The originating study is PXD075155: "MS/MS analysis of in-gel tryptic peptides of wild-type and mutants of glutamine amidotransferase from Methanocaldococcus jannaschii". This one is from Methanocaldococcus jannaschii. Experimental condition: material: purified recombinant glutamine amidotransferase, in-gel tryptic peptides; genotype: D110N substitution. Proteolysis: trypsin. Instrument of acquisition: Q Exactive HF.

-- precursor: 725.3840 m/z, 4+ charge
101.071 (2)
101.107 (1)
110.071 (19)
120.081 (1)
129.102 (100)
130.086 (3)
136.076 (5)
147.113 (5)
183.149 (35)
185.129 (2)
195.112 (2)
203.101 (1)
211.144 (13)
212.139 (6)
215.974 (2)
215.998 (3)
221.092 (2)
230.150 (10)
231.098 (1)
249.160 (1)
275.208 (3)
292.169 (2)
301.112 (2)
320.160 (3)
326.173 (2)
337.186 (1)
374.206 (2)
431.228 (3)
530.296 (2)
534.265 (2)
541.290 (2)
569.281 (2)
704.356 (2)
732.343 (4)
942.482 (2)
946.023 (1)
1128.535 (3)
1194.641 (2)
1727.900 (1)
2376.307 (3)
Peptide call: KTKPIYGVQFHPEVAHTEYGNEILK [tentative, 60%]; alternatively other [tentative, 40%]
Precursor neutral mass: 2897.507 Da
Peak labels: 129.102 y1-H2O; 110.071 imm(H); 230.150 b2; 212.139 b2-H2O; 147.113 y1; 136.076 imm(Y); 130.086 y1-NH3; 431.228 PIYG internal; 320.160 YGV internal; 374.206 PIY internal; 704.356 y18(3+); 942.482 y16(2+); 301.112 GNE internal; 530.296 PIYGV internal; 326.173 PEV internal; 101.071 imm(Q); 534.265 PEVAH internal; 120.081 imm(F); 101.107 a1